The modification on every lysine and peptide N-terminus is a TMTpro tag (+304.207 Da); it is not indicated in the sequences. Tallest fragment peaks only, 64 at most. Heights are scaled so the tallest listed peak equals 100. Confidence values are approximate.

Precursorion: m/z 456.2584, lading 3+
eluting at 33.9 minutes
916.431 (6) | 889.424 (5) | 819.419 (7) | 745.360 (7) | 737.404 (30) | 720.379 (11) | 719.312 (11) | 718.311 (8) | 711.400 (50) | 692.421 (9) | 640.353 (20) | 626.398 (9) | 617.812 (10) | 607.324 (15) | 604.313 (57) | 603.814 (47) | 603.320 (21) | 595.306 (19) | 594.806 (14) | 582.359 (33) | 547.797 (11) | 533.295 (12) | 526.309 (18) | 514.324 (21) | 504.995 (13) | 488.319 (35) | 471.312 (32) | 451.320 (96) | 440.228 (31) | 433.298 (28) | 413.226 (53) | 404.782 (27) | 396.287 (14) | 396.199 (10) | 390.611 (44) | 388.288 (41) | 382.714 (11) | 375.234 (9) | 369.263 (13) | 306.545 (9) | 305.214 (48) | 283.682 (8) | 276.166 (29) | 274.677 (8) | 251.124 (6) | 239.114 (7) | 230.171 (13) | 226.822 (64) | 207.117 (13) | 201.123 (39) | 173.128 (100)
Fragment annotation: b2(2+) at 274.68, cleaved tag at 305.21, y3 at 375.23, b4(2+) at 382.71, b5(2+) at 440.23, y4 at 488.32, y7 at 819.42
ID: SRTDDLTVR
Reliability: probable, 90%
PTMs: only the fixed ones
Formula: C50[13C]7H100N16[15N]2O20
Bonds covered: 4 of 8
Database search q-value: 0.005
From protein: Uncharacterized protein (Bd0739, Q6MPV1)
Protein positions: 294-302
Organism: Bdellovibrio bacteriovorus

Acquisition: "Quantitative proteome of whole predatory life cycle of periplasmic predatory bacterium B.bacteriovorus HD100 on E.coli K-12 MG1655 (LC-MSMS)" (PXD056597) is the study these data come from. Sample: Bdellovibrio bacteriovorus HD100. The sample: strain: HD100 and K-12 MG1655; material: cell pellet; genotype: wild type; medium: Ca/HEPES buffer. Proteolysis: trypsin. Instrument of acquisition: Orbitrap Fusion Lumos.